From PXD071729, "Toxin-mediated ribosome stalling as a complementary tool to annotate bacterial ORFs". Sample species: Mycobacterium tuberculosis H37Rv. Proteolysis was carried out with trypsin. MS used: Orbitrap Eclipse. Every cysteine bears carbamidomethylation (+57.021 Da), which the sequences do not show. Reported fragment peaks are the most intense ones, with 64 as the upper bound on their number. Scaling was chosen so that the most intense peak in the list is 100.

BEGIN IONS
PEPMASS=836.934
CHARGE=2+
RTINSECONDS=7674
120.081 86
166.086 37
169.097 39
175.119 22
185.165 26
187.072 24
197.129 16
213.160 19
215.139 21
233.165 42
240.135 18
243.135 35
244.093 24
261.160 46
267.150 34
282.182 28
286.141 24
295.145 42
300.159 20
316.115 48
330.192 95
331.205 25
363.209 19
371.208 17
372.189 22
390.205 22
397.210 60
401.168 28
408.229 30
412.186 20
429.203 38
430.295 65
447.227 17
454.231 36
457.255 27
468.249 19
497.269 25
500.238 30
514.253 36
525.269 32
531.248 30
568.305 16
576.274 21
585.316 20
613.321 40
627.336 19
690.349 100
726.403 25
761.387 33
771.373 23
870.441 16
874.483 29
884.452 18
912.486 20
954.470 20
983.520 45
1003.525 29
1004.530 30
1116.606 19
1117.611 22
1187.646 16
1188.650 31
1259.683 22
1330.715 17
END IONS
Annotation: 120.08 imm(F), 166.09 y1, 185.17 a2, 213.16 b2, 240.14 int(APA), 244.09 int(DGA), 282.18 int(PAI), 286.14 int(GDI), 300.16 int(AID), 371.21 int(IWA), 397.21 int(PAID), 401.17 int(DGDI), 454.23 int(PAIDG), 500.24 b5, 525.27 int(PAIDGA), 613.32 b6, 690.35 y7, 726.40 b7, 761.39 y8, 912.49 b8, 983.52 b9
ID: LVDGDIIWAPAIDGAF
P(correct): 90%
Molecular formula: C79H117N17O23 | Calculated monoisotopic mass: 1671.8508 Da | Bond coverage: 7 of 15 | Organism: Mycobacterium tuberculosis | Precursor neutral mass: 1671.853 Da | Cleavage: one end was not made by the enzyme